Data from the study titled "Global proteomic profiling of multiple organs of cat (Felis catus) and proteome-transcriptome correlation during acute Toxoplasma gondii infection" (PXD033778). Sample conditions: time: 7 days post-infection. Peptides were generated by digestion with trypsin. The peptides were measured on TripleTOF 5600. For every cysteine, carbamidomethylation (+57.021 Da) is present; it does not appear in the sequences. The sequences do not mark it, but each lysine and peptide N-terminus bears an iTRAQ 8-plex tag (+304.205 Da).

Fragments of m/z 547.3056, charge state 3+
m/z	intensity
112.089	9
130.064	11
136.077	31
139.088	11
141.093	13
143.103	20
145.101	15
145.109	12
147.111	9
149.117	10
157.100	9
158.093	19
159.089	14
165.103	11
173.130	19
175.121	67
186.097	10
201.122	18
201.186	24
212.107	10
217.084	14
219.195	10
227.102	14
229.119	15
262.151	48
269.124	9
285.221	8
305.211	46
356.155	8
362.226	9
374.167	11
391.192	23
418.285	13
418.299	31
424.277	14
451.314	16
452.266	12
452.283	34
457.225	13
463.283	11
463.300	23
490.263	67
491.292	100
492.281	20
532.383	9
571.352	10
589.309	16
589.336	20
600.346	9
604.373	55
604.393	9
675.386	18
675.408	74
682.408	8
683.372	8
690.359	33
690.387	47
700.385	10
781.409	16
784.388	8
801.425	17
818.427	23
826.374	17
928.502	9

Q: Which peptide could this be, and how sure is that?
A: WLAFQTVVSER 0.99

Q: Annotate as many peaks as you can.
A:
ion	m/z
b(1)	491.29
b(3)	675.41
y(4)	490.26
y(1)	175.12
b(2)	604.37
y(6)	690.39
cleaved tag	305.21
y(7)	818.43
a(1)	463.30
y(3)	391.19
y(5)	589.34
y(1)-NH3	158.09
internal TV-CO	173.13
internal TV	201.12
y(7)-NH3	801.43
W immonium	159.09
y(3)-NH3	374.17
R-NH3 immonium	112.09

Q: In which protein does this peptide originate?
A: Spectrin beta chain (SPTB, A0ABI8ABE0), residues 936 to 946.

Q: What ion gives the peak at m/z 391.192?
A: The ion observed at m/z 391.192 is y(3). It represents the last 3 residues (SER), charge 1+.